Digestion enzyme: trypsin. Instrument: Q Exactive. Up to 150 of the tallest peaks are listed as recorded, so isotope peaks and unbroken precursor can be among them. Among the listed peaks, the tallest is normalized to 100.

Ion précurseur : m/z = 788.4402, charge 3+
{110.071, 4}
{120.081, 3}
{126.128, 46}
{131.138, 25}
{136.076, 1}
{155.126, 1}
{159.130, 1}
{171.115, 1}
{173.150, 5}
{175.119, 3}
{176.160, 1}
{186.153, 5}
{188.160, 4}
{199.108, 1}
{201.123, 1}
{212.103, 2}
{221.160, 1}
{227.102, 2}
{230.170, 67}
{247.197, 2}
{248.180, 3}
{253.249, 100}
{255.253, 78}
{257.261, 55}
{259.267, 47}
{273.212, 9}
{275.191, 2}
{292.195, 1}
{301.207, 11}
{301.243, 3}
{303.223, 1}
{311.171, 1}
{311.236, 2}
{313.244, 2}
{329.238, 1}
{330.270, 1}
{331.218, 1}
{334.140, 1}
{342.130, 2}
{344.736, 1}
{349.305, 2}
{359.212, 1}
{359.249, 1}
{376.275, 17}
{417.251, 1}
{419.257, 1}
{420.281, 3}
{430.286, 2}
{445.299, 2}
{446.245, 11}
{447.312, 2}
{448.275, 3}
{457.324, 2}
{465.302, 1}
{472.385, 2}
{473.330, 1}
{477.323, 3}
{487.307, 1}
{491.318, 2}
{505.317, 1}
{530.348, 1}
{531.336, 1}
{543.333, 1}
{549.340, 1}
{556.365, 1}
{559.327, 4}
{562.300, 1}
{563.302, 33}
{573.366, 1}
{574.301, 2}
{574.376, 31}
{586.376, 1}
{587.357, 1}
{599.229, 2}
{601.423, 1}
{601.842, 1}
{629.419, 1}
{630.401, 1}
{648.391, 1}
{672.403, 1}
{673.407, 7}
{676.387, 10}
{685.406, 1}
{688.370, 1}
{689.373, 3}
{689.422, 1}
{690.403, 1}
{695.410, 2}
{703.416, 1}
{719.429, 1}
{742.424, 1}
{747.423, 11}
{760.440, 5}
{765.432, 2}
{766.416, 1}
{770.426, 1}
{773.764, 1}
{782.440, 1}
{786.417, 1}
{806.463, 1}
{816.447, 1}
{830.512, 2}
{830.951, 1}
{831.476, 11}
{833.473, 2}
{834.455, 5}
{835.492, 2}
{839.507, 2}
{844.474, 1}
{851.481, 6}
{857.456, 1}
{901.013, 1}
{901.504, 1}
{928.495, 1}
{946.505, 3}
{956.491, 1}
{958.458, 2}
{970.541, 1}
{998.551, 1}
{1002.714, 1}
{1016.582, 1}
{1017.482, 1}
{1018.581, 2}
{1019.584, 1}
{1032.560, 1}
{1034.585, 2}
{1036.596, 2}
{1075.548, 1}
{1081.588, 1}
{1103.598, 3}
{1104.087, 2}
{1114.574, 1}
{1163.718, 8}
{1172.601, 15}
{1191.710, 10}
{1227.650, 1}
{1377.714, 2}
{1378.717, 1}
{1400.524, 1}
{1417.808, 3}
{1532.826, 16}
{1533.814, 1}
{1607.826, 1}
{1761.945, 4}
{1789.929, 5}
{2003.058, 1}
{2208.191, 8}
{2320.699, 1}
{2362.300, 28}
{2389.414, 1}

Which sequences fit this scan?
(tmt)-AFDLASK(tmt)PEDAGEPTK(tmt)
Match confidence: 99%

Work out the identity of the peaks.
120.081 (Imm-F), 126.128 (reporter), 131.138 (reporter), 230.170 (tag ion), 273.212 (a1), 301.207 (b1), 342.130 (internal-PED), 359.249 (y1-NH3), 376.275 (y1), 420.281 (a2), 448.275 (b2), 477.323 (y2), 556.365 (y3-H2O), 563.302 (b3), 574.376 (y3), 587.357 (b7-H2O²⁺), 599.229 (internal-PEDAGE), 629.419 (internal-LASK(tmt)), 648.391 (a4), 676.387 (b4), 685.406 (y4-H2O), 688.370 (y15³⁺), 703.416 (y4), 719.429 (a5), 742.424 (y5-H2O), 747.423 (b5), 760.440 (y5), 765.432 (y10²⁺), 782.440 (precursor-H2O³⁺), 806.463 (a6), 816.447 (b6-H2O), 830.951 (b12²⁺), 831.476 (y6), 834.455 (b6), 844.474 (y12²⁺), 901.013 (y13²⁺), 928.495 (y7-H2O), 946.505 (y7), 1075.548 (y8), 1163.718 (a7), 1172.601 (y9), 1191.710 (b7), 1417.808 (b9), 1532.826 (b10), 1761.945 (a13), 1789.929 (b13)